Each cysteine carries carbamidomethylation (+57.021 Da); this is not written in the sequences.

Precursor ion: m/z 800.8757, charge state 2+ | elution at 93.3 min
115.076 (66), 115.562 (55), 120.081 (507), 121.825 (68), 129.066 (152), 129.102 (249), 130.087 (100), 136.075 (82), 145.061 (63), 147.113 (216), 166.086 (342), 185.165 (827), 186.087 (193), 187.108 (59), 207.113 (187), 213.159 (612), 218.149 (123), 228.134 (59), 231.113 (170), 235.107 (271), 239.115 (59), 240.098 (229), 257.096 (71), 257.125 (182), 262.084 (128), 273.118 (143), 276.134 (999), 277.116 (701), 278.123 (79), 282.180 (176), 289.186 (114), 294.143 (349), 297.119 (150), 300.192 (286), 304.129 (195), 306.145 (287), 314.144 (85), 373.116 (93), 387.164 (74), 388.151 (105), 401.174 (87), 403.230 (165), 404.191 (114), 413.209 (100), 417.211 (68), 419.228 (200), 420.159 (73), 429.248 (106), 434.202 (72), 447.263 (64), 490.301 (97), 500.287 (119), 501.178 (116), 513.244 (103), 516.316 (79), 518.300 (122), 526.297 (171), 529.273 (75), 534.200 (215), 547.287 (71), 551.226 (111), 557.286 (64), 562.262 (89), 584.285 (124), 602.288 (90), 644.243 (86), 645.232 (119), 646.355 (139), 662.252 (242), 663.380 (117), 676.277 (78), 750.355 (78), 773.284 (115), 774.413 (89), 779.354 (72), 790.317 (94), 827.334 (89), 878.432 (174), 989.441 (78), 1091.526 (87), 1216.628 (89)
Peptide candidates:
1) LVSFAQQNM(+15.99)SGQQF, probability 99%
Mods: oxidation on M9 | Share of listed intensity explained: 48% | Bonds covered: 8 of 13 | Protein's organism: Bacillus atrophaeus | Precursor neutral mass: 1599.737 Da | Residues whose order the peaks leave open: L1-V2, N8-Q12
Identified fragments: 166.086 y1 +F | 294.143 y2 +Q | 827.334 y7 | 213.159 b2 +LV | 300.192 b3 +S | 447.263 b4 +F | 518.300 b5 +A | 646.355 b6 +Q | 774.413 b7 +Q | 276.134 y2-H2O | 277.116 y2-NH3 | 404.191 y3-H2O | 282.180 b3-H2O | 429.248 b4-H2O | 500.287 b5-H2O | 185.165 a2 | 490.301 a5 | 273.118 int. SGQ | 306.145 int. SFA | 314.144 int. GQQ | 401.174 int. SGQQ | 434.202 int. SFAQ | 120.081 immonium F

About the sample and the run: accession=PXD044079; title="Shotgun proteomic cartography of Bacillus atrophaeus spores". Sample origin: Bacillus atrophaeus ATCC 9372. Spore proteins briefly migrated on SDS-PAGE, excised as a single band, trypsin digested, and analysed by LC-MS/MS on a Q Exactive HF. Recorded for this sample: strain: ATCC 9372; material: spores; extract: SDS-PAGE single band, trypsin digest. Cleaved with trypsin. Instrument = Q Exactive HF.